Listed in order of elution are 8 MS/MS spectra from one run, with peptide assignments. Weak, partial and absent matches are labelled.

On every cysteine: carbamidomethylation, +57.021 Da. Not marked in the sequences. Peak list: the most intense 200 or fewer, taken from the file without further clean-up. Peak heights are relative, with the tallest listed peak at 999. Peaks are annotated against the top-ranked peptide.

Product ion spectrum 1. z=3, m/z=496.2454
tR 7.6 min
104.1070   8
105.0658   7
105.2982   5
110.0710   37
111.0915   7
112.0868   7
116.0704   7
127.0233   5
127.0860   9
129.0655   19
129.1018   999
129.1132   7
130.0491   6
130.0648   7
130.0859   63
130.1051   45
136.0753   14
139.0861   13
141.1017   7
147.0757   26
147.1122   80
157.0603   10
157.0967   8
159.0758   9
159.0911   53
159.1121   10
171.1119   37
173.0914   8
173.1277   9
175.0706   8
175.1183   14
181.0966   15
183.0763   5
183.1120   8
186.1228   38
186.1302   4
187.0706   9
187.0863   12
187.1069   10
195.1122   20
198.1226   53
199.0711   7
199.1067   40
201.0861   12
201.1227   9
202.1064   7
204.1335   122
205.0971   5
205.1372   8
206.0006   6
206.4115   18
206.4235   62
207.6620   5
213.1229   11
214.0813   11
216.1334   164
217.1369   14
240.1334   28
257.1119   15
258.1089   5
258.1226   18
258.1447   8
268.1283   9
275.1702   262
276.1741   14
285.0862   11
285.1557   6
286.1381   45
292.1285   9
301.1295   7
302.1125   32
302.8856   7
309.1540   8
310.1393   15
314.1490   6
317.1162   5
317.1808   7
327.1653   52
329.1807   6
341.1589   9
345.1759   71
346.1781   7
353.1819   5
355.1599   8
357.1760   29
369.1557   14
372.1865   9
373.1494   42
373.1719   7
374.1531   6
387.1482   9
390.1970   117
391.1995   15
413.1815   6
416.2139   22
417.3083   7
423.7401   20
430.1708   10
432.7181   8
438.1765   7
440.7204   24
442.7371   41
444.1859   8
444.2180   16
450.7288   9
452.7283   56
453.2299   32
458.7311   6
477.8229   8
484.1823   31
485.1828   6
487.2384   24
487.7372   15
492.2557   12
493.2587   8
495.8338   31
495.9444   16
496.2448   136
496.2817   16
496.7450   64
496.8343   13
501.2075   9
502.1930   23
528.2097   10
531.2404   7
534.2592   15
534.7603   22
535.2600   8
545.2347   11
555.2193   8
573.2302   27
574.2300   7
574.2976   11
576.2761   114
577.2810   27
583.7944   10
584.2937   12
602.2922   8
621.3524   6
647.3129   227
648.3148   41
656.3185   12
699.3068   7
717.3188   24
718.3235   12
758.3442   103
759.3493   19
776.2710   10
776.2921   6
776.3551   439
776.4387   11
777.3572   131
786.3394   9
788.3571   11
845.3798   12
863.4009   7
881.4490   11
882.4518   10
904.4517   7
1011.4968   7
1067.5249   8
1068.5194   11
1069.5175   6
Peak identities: none
Candidate sequences: unknown
Observed mass: 1485.714 Da

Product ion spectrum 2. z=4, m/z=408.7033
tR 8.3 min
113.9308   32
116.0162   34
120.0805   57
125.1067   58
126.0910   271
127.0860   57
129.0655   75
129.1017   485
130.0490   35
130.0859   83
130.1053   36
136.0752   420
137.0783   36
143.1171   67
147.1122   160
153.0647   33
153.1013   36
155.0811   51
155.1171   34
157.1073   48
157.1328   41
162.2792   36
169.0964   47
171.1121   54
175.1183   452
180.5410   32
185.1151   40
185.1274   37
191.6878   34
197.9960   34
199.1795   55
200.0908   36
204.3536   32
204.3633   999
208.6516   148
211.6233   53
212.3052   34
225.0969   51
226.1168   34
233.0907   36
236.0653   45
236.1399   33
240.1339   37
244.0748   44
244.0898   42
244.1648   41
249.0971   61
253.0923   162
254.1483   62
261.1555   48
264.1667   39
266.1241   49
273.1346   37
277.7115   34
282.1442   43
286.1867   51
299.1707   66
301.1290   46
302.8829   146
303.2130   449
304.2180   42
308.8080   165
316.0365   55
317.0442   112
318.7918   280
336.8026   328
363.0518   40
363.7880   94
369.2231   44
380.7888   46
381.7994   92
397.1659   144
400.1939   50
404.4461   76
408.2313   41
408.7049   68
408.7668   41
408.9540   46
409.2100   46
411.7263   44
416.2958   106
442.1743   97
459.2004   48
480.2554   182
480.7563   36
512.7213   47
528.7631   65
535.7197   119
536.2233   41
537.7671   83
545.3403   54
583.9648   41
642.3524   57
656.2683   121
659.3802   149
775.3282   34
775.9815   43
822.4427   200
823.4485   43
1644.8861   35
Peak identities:
mz,ion
136.0752,immonium Y
137.0783,immonium Y isotope
143.1171,a1
157.1073,y1-H2O
171.1121,b1
175.1183,y1
208.6516,y3^2
264.1667,y4-H2O^2
282.1442,b2-NH3
286.1867,y2-NH3
299.1707,b2
303.2130,y2
304.2180,y2 isotope
397.1659,b6-NH3^2
404.4461,prec-NH3^4
408.7049,prec^4
408.9540,prec^4 isotope
411.7263,y6^2
416.2958,y3
442.1743,b3-NH3
459.2004,b3
480.2554,y7^2
480.7563,y7^2 isotope
528.7631,y8-H2O^2
535.7197,b8-NH3^2
536.2233,b8-NH3^2 isotope
537.7671,y8^2
545.3403,y4
642.3524,y5-NH3
656.2683,b5-NH3
659.3802,y5
822.4427,y6
823.4485,y6 isotope
Candidate sequences:
#1 (+42.01)-KQCVDHYNEIKR: 85%
Mods: acetylation on the N-terminus
Formula: C69H110N22O22S
From protein: NADH dehydrogenase [ubiquinone] 1 alpha subcomplex subunit 10, mitochondrial (Ndufa10, Q99LC3)
Protein positions: 181-192
Taxon: Mus musculus
Observed mass: 1630.784 Da

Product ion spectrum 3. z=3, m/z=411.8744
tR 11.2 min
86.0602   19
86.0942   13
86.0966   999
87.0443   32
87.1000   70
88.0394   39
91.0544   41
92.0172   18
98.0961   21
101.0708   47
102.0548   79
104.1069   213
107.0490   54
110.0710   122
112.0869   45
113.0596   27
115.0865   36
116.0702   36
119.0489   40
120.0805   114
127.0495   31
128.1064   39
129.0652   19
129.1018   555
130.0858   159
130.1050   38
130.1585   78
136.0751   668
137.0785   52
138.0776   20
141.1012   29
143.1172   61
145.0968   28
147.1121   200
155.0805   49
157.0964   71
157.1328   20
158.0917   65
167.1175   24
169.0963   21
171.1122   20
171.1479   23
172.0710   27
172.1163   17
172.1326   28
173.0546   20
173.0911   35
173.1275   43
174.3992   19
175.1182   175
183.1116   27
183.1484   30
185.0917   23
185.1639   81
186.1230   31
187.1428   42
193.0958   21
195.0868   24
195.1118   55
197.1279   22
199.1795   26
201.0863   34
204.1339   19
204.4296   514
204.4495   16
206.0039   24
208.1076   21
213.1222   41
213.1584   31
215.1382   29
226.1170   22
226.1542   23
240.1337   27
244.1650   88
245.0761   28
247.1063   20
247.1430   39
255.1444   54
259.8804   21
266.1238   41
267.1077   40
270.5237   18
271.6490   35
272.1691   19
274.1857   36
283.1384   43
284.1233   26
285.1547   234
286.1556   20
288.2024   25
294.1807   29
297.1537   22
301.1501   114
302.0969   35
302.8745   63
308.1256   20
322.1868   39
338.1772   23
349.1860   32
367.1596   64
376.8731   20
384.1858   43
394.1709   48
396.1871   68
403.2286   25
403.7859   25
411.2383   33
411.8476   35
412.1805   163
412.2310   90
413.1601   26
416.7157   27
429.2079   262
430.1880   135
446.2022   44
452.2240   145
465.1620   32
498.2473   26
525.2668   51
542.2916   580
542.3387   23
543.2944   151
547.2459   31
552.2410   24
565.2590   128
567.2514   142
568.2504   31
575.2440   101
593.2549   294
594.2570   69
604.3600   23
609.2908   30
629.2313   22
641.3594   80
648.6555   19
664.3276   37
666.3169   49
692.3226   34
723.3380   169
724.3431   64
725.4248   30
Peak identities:
mz,ion
86.0966,immonium L/I
87.1000,immonium L/I isotope
88.0394,immonium D
102.0548,immonium E
129.1018,y1-H2O
130.0858,y1-NH3
130.1050,y1-H2O isotope
136.0751,immonium Y
137.0785,immonium Y isotope
147.1121,y1
169.0963,b2-NH3
172.0710,internal-NG
173.0546,internal-GD
185.1639,internal-VI-CO
186.1230,b2
213.1584,internal-VI
240.1337,y2-H2O
245.0761,internal-DE
271.6490,y5^2
283.1384,b3-H2O
284.1233,b3-NH3
285.1547,internal-ING
286.1556,internal-ING isotope
297.1537,y3-H2O
301.1501,b3
302.0969,internal-GDE
396.1871,internal-INGQ(-17.03)
429.2079,y4
430.1880,b4
465.1620,internal-GDEY
525.2668,y5-NH3
542.2916,y5
543.2944,y5 isotope
565.2590,a5
575.2440,b5-H2O
593.2549,b5
594.2570,b5 isotope
641.3594,y6
664.3276,a6
692.3226,b6
Candidate sequences:
#1 KGDEYVINGQ(-17.03)K: 45%
#2 KGDEYVIN(-17.03)GQK: 25%
Observed mass: 1232.601 Da

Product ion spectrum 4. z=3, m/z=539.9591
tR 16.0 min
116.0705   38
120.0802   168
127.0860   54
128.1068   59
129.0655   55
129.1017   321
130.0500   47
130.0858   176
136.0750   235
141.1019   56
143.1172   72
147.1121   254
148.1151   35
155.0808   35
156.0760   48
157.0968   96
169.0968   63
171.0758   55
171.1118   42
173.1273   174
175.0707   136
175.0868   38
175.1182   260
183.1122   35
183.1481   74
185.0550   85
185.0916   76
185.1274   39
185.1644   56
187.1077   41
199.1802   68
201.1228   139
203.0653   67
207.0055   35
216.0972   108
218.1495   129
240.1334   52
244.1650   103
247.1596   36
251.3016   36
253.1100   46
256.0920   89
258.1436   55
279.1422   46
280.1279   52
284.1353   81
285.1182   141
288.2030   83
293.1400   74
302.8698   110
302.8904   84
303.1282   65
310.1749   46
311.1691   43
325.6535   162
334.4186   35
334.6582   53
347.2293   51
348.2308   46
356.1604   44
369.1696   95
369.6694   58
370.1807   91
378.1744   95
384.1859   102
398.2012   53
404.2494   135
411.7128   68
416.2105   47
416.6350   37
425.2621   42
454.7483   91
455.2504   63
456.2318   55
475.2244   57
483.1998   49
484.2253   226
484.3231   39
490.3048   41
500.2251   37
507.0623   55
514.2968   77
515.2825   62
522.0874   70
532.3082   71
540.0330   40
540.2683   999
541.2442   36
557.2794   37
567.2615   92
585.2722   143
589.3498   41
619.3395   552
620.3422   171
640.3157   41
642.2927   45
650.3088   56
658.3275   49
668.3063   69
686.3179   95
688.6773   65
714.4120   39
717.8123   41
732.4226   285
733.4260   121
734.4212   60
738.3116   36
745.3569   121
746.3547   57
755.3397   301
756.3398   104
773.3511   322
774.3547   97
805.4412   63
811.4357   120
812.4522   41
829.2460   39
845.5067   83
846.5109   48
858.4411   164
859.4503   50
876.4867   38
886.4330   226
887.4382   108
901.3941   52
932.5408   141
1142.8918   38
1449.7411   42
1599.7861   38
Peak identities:
mz,ion
129.1017,y1-H2O
130.0858,y1-NH3
143.1172,internal-VA-CO
147.1121,y1
148.1151,y1 isotope
169.0968,internal-SV-H2O
171.1118,internal-VA
187.1077,internal-SV
201.1228,y2-NH3
216.0972,internal-NT
218.1495,y2
258.1436,y5-NH3^2
284.1353,b5-H2O^2
285.1182,internal-SQS-H2O
293.1400,b5^2
303.1282,internal-SQS
310.1749,y6^2
334.6582,b6-H2O^2
370.1807,b3
378.1744,b7-H2O^2
404.2494,y4
416.2105,internal-LSQS
456.2318,a4
484.2253,b4
514.2968,y5-H2O
515.2825,y5-NH3
532.3082,y5
557.2794,a5
567.2615,b5-H2O
585.2722,b5
619.3395,y6
620.3422,y6 isotope
658.3275,a6
668.3063,b6-H2O
686.3179,b6
714.4120,y7-H2O
732.4226,y7
733.4260,y7 isotope
745.3569,a7
746.3547,a7 isotope
755.3397,b7-H2O
756.3398,b7-H2O isotope
773.3511,b7
774.3547,b7 isotope
845.5067,y8
846.5109,y8 isotope
858.4411,a8
859.4503,a8 isotope
886.4330,b8
887.4382,b8 isotope
932.5408,y9
Candidate sequences:
#1 (+42.01)-RGNNTTSLLSQSVAK: 80%
Observed mass: 1616.855 Da

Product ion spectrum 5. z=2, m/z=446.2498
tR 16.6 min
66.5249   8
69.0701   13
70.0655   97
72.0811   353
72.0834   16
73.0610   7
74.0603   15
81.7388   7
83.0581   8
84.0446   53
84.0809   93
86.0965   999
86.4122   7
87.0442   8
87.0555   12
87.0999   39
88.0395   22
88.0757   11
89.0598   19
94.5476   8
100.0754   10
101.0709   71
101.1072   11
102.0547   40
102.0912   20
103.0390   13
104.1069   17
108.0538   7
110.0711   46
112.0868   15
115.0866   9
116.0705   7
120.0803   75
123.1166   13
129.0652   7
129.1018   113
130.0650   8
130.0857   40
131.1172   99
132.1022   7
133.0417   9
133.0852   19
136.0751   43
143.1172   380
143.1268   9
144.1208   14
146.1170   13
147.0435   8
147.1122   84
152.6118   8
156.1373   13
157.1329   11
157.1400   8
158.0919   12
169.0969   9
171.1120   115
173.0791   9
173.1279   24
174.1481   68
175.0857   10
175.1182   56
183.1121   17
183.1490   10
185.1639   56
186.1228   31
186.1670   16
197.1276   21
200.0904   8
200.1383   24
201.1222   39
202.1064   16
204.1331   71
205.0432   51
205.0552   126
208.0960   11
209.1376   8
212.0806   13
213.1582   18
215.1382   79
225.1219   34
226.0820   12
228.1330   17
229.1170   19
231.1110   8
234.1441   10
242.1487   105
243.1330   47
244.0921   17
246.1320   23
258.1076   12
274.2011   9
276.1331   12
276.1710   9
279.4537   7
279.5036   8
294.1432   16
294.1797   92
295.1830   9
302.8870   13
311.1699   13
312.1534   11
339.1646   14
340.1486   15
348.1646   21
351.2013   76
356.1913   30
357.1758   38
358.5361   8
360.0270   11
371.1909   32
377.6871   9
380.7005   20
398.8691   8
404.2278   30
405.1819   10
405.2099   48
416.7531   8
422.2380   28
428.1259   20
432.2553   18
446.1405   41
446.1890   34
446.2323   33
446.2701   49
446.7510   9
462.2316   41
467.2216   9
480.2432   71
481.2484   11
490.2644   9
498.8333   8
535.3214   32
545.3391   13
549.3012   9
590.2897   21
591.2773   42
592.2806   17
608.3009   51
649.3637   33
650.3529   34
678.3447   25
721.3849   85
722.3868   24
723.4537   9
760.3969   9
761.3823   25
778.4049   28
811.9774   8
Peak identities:
mz,ion
84.0446,immonium Q-NH3
84.0809,immonium K-NH3
86.0965,immonium L/I
87.0555,immonium N
101.0709,immonium Q
101.1072,immonium K
120.0803,immonium F
129.1018,y1-H2O
130.0857,y1-NH3
147.1122,y1
215.1382,a2
225.1219,b2-H2O
243.1330,b2
276.1710,y2-H2O
294.1797,y2
295.1830,y2 isotope
339.1646,b3-H2O
340.1486,b3-NH3
356.1913,internal-NIQ
357.1758,b3
404.2278,y3-H2O
405.2099,y3-NH3
422.2380,y3
535.3214,y4
649.3637,y5
761.3823,y6-NH3
778.4049,y6
Candidate sequences:
#1 LQ(+0.98)NIQFK: 60%
#2 LQN(+0.98)IQFK: 40%
From protein: Short-chain specific acyl-CoA dehydrogenase, mitochondrial (Acads, Q07417)
Protein positions: 307-313
Taxon: Mus musculus
Observed mass: 890.485 Da

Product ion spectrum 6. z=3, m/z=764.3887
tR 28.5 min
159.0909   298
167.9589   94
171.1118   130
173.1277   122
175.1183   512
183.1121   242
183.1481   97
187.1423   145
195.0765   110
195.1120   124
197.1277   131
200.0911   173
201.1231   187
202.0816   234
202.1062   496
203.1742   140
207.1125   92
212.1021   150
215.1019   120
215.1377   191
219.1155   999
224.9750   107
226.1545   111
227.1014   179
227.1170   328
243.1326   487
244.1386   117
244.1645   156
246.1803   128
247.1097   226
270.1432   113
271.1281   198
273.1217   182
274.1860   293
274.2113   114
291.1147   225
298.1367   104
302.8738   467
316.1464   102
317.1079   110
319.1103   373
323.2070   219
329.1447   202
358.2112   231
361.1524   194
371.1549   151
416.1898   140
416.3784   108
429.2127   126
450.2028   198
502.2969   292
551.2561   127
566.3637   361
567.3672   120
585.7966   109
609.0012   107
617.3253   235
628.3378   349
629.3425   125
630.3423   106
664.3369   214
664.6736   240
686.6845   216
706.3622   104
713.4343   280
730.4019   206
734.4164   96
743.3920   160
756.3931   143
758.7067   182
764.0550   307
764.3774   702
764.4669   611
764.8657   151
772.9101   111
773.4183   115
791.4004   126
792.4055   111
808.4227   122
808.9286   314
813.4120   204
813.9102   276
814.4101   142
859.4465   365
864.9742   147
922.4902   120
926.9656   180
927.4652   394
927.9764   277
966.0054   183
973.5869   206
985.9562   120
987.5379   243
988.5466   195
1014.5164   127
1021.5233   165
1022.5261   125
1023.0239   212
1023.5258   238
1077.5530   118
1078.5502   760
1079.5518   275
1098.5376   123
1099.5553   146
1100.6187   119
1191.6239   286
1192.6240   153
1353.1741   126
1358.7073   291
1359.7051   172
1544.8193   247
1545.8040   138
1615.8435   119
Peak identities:
mz,ion
175.1183,y1
183.1121,b2-CH4SO
219.1155,a2
247.1097,b2
274.1860,y2
298.1367,internal-SN(+0.98)L-H2O
316.1464,internal-SN(+0.98)L
317.1079,internal-NSN(+0.98)
361.1524,b3
502.2969,y4
617.3253,y5
730.4019,y6
758.7067,prec-NH3^3
764.3774,prec^3
772.9101,y13^2
773.4183,y13^2 isotope
808.4227,y14^2
859.4465,y7
864.9742,y15^2
922.4902,y16^2
966.0054,y17^2
987.5379,y8
988.5466,y8 isotope
1014.5164,y18-NH3^2
1023.0239,y18^2
1023.5258,y18^2 isotope
1100.6187,y9
1358.7073,y11
1359.7051,y11 isotope
1544.8193,y13
1615.8435,y14
Candidate sequences:
#1 M(+15.99)VNSN(+0.98)LASVEELKEIDVEVR: 90%
#2 M(+15.99)VNSNLASVEELKEIDVEVR picked at isotope +1: 5%
Mods: oxidation on M1 and deamidation on N5
Formula: C96H163N25O37S
From protein: Pyruvate dehydrogenase E1 component subunit alpha, somatic form, mitochondrial (Pdha1, P35486)
Protein positions: 324-343
Taxon: Mus musculus
Observed mass: 2290.144 Da

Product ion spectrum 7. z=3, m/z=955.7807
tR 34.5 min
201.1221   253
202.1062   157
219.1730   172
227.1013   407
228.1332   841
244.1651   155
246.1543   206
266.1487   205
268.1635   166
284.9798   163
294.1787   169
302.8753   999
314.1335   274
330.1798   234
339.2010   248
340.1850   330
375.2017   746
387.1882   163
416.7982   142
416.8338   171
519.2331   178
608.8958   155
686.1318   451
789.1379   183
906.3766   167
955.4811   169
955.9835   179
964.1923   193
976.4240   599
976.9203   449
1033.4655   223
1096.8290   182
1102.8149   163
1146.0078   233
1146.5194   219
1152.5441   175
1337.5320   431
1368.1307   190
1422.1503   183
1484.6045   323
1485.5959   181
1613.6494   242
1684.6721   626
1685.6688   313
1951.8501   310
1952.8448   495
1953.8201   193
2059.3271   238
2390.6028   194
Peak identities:
mz,ion
228.1332,b2
268.1635,internal-PAV
314.1335,internal-SPE
339.2010,internal-PAVA
340.1850,internal-PEL
375.2017,b3
906.3766,y8
976.4240,y18^2
976.9203,y18^2 isotope
1146.0078,y21^2
1146.5194,y21^2 isotope
1337.5320,y12
1368.1307,y25-NH3^2
1484.6045,y13
1485.5959,y13 isotope
1613.6494,y14
1684.6721,y15
1685.6688,y15 isotope
1951.8501,y18
1952.8448,y18 isotope
Candidate sequences:
#1 LNFLSPELPAVAEFSTNETM(+31.99)GHSADR: 35%
Observed mass: 2864.320 Da

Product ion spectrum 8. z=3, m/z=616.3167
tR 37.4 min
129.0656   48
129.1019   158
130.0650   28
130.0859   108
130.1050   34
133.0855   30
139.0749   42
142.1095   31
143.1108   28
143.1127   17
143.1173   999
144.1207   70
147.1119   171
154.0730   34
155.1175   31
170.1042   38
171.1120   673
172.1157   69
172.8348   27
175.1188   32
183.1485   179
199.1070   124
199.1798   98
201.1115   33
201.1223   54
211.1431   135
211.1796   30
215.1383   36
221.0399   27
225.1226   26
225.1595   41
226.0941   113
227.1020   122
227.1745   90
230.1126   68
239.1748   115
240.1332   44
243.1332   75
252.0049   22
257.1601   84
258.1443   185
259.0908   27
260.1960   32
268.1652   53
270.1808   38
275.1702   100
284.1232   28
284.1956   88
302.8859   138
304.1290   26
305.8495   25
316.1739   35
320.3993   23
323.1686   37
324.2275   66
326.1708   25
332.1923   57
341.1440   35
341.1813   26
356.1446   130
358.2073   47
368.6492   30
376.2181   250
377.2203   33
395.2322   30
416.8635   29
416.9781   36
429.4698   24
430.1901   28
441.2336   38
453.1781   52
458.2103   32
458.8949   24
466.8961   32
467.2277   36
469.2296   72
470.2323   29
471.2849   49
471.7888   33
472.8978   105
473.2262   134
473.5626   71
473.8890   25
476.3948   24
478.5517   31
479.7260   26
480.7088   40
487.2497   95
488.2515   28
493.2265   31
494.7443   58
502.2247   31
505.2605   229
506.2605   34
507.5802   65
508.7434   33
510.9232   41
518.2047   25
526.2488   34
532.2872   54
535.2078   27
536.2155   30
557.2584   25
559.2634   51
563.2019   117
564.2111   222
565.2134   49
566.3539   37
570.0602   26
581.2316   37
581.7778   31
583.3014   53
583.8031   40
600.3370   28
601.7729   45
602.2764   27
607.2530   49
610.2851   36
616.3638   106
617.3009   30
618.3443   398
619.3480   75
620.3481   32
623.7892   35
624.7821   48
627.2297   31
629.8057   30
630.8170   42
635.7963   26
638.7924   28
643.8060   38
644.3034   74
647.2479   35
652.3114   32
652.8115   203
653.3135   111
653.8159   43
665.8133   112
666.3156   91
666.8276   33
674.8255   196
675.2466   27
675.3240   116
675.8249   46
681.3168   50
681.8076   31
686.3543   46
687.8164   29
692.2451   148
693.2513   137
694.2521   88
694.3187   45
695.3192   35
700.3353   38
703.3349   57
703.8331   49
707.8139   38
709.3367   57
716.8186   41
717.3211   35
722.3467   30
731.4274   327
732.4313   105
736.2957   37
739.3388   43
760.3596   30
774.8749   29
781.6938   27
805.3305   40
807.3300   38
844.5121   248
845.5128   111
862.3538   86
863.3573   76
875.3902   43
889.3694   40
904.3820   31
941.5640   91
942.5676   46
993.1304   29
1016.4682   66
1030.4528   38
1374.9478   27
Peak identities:
mz,ion
129.1019,y1-H2O
130.0859,y1-NH3
130.1050,y1-H2O isotope
143.1173,a2
144.1207,a2 isotope
147.1119,y1
171.1120,b2
172.1157,b2 isotope
183.1485,internal-LP-CO
199.1070,internal-TP
199.1798,internal-LL-CO
211.1431,internal-LP
215.1383,internal-LT
225.1226,internal-EL-H2O
227.1745,internal-LL
230.1126,internal-TQ
243.1332,internal-EL
257.1601,y2-H2O
258.1443,y2-NH3
275.1702,y2
284.1956,b3
324.2275,internal-LLP
358.2073,y3-H2O
376.2181,y3
377.2203,y3 isotope
441.2336,internal-ELTP
471.2849,y8^2
471.7888,y8^2 isotope
487.2497,y4-H2O
488.2515,y4-H2O isotope
505.2605,y4
506.2605,y4 isotope
535.2078,a5
563.2019,b5
566.3539,internal-PLILE
600.3370,y5-H2O
618.3443,y5
619.3480,y5 isotope
620.3481,y5 2nd isotope
692.2451,b6
731.4274,y6
732.4313,y6 isotope
805.3305,b7
844.5121,y7
845.5128,y7 isotope
941.5640,y8
942.5676,y8 isotope
Candidate sequences:
#1 GLLPEELTPLILETQK with an iron(III) ion in place of three protons (+52.911 Da); the site is not settled: 90%
From protein: Electron transfer flavoprotein subunit alpha, mitochondrial (Etfa, Q99LC5)
Protein positions: 86-101
Taxon: Mus musculus
Observed mass: 1845.928 Da

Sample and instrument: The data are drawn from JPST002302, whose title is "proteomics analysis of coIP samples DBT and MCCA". Organism: Mus musculus. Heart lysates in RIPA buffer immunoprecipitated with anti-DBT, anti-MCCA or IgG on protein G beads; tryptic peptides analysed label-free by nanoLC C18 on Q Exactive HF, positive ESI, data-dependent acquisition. Sample details: genotype: wild type; treatment: anti-MCCA antibody pull-down. Cleaved with trypsin. Ions fragmented via HCD.